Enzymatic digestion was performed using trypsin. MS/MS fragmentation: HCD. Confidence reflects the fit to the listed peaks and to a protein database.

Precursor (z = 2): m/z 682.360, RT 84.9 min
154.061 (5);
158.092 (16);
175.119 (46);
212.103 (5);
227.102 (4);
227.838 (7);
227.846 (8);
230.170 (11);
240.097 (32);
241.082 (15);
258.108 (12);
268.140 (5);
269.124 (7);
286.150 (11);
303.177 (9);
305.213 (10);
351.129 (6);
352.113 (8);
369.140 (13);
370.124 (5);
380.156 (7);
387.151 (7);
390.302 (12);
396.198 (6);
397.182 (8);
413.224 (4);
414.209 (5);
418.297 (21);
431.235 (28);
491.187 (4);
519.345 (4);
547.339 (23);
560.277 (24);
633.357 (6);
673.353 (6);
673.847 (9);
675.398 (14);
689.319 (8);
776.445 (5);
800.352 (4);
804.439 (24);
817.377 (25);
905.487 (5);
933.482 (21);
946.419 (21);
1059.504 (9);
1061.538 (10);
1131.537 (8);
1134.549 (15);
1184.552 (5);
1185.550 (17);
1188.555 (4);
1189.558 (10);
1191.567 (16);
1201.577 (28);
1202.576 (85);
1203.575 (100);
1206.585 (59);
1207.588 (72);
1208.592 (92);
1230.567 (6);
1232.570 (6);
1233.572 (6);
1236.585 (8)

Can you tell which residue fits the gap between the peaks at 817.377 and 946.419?
Subtraction gives 129.042, which matches the residue mass of glutamate (E) (129.043).

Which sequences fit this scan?
[TMTpro]-LEQEEQQR (99%)

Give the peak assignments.
158.09 y1-NH3, 175.12 y1, 286.15 y2-NH3, 303.18 y2, 305.21 cleaved tag, 369.14 int. EQE-H2O, 387.15 int. EQE, 390.30 a1, 413.22 y3-H2O, 414.21 y3-NH3, 418.30 b1, 431.24 y3, 519.35 a2, 547.34 b2, 560.28 y4, 673.35 parent-H2O++, 673.85 parent-NH3++, 675.40 b3, 689.32 y5, 776.45 a4, 800.35 y6-NH3, 804.44 b4, 817.38 y6, 905.49 a5, 933.48 b5, 946.42 y7, 1061.54 b6

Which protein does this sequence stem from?
Mitochondrial import inner membrane translocase subunit TIM50 (TIMM50, Q3ZCQ8), residues 318 to 325.

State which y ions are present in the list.
y1, y2, y3, y4, y5, y6 and y7.

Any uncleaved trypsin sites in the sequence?
None.

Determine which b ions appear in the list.
b1, b2, b3, b4, b5 and b6.